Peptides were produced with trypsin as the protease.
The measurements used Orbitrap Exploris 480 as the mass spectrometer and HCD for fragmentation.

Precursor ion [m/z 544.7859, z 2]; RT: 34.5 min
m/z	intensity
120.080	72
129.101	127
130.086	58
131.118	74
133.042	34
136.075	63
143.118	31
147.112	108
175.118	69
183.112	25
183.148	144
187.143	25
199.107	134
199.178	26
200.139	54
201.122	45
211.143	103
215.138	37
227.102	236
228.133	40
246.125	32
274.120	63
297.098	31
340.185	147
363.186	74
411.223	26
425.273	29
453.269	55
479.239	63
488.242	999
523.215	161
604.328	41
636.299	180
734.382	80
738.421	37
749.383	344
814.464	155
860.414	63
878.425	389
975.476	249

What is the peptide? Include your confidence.
LPELIC[Carbamidomethyl]SEK 99%

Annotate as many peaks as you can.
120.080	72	?
129.101	127	y1-18
130.086	58	y1-17
131.118	74	?
133.042	34	imm(C(cam))
136.075	63	?
143.118	31	?
147.112	108	y1
175.118	69	?
183.112	25	?
183.148	144	a2
187.143	25	?
199.107	134	int(PE-28)
199.178	26	?
200.139	54	?
201.122	45	?
211.143	103	b2
215.138	37	?
227.102	236	int(PE)
228.133	40	?
246.125	32	int(IC[Carbamidomethyl]-28)
274.120	63	int(IC[Carbamidomethyl])
297.098	31	?
340.185	147	b3
363.186	74	y3
411.223	26	?
425.273	29	a4
453.269	55	b4
479.239	63	y8-18^2+
488.242	999	y8^2+
523.215	161	y4
604.328	41	?
636.299	180	y5
734.382	80	?
738.421	37	?
749.383	344	y6
814.464	155	?
860.414	63	y7-18
878.425	389	y7
975.476	249	y8

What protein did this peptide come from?
DeHydrogenases, Short chain (CELE_H04M03.3, Q9TYR0), residues 309 to 317.